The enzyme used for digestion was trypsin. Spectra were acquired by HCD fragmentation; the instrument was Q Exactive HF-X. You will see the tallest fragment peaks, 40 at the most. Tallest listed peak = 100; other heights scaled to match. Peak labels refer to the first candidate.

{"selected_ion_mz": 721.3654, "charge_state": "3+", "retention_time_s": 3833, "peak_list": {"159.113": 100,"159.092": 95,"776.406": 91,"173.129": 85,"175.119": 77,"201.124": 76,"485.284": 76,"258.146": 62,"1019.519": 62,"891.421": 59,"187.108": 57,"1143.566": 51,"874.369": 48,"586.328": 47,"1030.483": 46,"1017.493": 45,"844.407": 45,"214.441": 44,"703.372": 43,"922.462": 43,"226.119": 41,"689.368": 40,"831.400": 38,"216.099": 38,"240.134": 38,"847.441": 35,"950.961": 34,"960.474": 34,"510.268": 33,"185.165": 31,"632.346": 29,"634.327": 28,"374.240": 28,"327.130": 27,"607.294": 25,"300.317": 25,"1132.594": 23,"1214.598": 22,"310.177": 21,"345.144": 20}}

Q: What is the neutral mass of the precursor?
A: Subtract 1.00728 from the m/z and multiply the result by 3: 2161.074 Da.

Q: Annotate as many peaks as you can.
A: imm. W = 159.092, y2-NH3+ = 258.146, y8+ = 1019.519, y7+ = 891.421, b9+ = 1143.566, b5+ = 586.328, b8+ = 1030.483, y16++ = 1017.493, b7+ = 844.407, b2-NH3+ = 226.119, y15++ = 960.474, y8++ = 510.268, y5+ = 634.327, y3+ = 374.240, y9+ = 1132.594

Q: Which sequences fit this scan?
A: KNTELEEWLKQEMEVQK
Reliability: 0.99
Competing matches: nothing close

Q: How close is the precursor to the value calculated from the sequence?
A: The computed m/z is 721.3648; the error is therefore +0.9 ppm.

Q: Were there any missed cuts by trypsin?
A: Count: 2. Location: after K1 and K10.

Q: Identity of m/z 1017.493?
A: m/z 1017.493 represents y16++, namely the last 16 residues (NTELEEWLKQEMEVQK), charge 2+.